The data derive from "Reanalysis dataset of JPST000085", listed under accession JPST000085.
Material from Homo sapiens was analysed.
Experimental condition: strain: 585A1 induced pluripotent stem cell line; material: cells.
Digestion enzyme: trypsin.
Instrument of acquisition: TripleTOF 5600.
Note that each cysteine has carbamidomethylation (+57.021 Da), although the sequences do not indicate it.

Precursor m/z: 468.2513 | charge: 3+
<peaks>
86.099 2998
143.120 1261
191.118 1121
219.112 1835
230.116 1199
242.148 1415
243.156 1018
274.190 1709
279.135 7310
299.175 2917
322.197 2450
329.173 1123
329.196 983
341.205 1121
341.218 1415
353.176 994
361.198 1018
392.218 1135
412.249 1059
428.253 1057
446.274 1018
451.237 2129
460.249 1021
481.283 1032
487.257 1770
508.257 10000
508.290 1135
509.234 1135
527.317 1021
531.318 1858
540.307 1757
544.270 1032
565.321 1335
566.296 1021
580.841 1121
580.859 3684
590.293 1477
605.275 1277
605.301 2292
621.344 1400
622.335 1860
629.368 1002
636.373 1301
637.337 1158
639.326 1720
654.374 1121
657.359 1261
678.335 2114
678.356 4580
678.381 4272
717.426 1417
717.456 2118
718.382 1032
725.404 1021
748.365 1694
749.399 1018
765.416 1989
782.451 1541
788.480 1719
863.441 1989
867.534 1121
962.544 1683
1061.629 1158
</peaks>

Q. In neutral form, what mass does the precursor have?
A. Neutral mass = 3 × (m/z − 1.00728) = 1401.732 Da.

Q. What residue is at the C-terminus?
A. R (arginine).

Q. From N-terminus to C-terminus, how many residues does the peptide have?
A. 13 residues long.

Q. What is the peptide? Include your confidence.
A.
- VAQIQNAGLGEFR (99%)

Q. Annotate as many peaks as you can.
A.
  322.197 y2
  451.237 y3
  508.257 y4
  621.344 y5
  678.356 y6
  749.399 y7
  863.441 y8
  299.175 b3
  412.249 b4
  540.307 b5
  654.374 b6
  725.404 b7
  487.257 y9-H2O²⁺
  544.270 y10-NH3²⁺
  637.337 b6-NH3
  143.120 a2
  86.099 L/I immonium

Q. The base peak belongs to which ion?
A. The annotation at m/z 508.257 is y4, which stands for the last 4 residues (GEFR), charge 1+.

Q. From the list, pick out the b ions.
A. b3, b4, b5, b6 and b7.